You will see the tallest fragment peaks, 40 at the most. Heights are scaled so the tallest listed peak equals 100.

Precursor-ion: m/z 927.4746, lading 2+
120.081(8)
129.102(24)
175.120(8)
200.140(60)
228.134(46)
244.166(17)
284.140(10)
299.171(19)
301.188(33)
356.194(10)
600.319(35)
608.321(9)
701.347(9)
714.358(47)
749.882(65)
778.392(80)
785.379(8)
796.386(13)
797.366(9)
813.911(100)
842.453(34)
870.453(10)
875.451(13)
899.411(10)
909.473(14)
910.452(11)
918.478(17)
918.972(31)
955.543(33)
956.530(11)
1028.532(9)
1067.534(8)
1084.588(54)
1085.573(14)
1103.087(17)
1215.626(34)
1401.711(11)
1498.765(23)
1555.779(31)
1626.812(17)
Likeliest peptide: NIAGPWMELKNPCVGPK
Probability: 99%
Modified residues: none | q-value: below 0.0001 | Measured neutral mass: 1852.935 Da | Order not fixed by the main ion series: P12-V14, P16-K17
What each peak is:
120.081(8) none
129.102(24) y1-H2O
175.120(8) none
200.140(60) a2
228.134(46) b2
244.166(17) y2
284.140(10) internal-PW
299.171(19) b3
301.188(33) y3
356.194(10) b4
600.319(35) y6
608.321(9) y11^2+
701.347(9) none
714.358(47) y7
749.882(65) y13^2+
778.392(80) y14^2+
785.379(8) none
796.386(13) none
797.366(9) none
813.911(100) y15^2+
842.453(34) y8
870.453(10) y16^2+
875.451(13) none
899.411(10) b8
909.473(14) none
910.452(11) none
918.478(17) precursor-H2O^2+
918.972(31) precursor-NH3^2+
955.543(33) y9
956.530(11) none
1028.532(9) none
1067.534(8) none
1084.588(54) y10
1085.573(14) none
1103.087(17) none
1215.626(34) y11
1401.711(11) y12
1498.765(23) y13
1555.779(31) y14
1626.812(17) y15

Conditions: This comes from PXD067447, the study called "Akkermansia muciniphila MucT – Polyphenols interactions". Material from Akkermansia muciniphila ATCC BAA-835 was analysed. Conditions of this sample: strain: MucT (ATCC BAA-835); material: cells; medium: basal medium; treatment: vehicle control; time: 12 h. Proteolysis: trypsin. MS instrument: Orbitrap Exploris 480 | fragmentation: HCD.